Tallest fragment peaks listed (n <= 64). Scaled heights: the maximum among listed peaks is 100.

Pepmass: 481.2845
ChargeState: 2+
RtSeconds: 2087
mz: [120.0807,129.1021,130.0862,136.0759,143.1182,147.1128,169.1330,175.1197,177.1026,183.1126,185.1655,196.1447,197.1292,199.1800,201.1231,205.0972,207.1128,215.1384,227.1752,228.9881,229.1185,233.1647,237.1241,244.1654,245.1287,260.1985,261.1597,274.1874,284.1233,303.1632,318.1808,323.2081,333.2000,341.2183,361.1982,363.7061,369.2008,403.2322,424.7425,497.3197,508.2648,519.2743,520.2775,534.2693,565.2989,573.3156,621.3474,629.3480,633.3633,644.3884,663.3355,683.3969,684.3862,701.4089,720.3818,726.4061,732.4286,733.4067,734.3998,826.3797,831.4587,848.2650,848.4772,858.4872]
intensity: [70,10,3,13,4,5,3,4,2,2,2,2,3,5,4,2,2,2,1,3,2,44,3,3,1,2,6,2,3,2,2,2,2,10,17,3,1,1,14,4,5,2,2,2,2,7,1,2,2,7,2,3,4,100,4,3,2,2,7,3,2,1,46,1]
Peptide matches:
#1 LFGFRPPK: almost certain, 99%
PTMs: none
Elemental formula: C48H72N12O9
Calculated monoisotopic mass: 960.5545 Da
Precursor mass error: -0.1 ppm
Share of listed intensity explained: 75%
Cleavages seen: 7 of 7
Measured neutral mass: 960.554 Da
Order taken from the database: none
Peak assignments: 120.0807 Imm-F, 129.1021 y1-H2O, 130.0862 y1-NH3, 147.1128 y1, 177.1026 internal-FG-CO, 205.0972 internal-FG, 233.1647 a2, 244.1654 y2, 261.1597 b2, 318.1808 b3, 323.2081 y3-H2O, 341.2183 y3, 361.1982 internal-GFR, 424.7425 y7²⁺, 497.3197 y4, 508.2648 internal-FGFR, 621.3474 b5, 644.3884 y5, 684.3862 y6-NH3, 701.4089 y6, 831.4587 y7-NH3, 848.4772 y7

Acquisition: Experimental condition: organism: Metallosphaera javensis; material: whole cells; treatment: none (host monoculture). Proteins were proteolysed with trypsin. The mass spectrometer used was Orbitrap Exploris 480, with HCD as the fragmentation method.